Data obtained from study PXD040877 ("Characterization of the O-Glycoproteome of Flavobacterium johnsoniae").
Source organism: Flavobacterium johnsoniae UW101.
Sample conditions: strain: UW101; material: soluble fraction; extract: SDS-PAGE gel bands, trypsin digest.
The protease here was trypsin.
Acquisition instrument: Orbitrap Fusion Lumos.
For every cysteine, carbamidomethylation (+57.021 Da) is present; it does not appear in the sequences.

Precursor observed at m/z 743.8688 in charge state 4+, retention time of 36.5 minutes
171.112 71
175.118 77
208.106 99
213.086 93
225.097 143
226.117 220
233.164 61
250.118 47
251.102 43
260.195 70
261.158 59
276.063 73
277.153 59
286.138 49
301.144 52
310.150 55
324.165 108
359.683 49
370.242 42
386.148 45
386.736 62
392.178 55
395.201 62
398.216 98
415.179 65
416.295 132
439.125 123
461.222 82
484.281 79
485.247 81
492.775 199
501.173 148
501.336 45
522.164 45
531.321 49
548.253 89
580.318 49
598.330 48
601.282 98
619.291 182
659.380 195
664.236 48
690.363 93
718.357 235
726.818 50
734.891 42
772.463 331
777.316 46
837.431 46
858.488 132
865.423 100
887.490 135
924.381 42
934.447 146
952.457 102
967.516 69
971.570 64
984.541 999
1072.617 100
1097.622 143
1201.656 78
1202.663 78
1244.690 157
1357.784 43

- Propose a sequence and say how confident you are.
  SHVHSAVFSPQCDYLFLPDLGADKIR (prob. 99%)

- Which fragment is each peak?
  175.118 -> y1 | 416.295 -> y3 | 531.321 -> y4 | 659.380 -> y6 | 772.463 -> y7 | 386.736 -> y7^2 | 887.490 -> y8 | 984.541 -> y9 | 492.775 -> y9^2 | 1097.622 -> y10 | 1244.690 -> y11 | 1357.784 -> y12 | 225.097 -> b2 | 324.165 -> b3 | 461.222 -> b4 | 548.253 -> b5 | 619.291 -> b6 | 310.150 -> b6^2 | 718.357 -> b7 | 359.683 -> b7^2 | 865.423 -> b8 | 952.457 -> b9 | 726.818 -> b13^2 | 967.516 -> y9-17 | 601.282 -> b6-18 | 301.144 -> b6-18^2 | 934.447 -> b9-18 | 690.363 -> a7 | 837.431 -> a8 | 171.112 -> AV internal | 213.086 -> PD internal | 226.117 -> PQ internal | 233.164 -> LF-28 internal | 261.158 -> LF internal | 276.063 -> CD internal | 277.153 -> YL internal | 286.138 -> DLG internal | 386.148 -> PQC internal | 392.178 -> DYL internal | 395.201 -> VHSA internal | 439.125 -> CDY internal | 501.173 -> PQCD internal | 664.236 -> PQCDY internal | 777.316 -> PQCDYL internal

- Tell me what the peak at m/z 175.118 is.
  The signal at m/z 175.118 is annotated y1: the last residue (R), charge 1+.

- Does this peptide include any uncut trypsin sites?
  1 in total, after K24.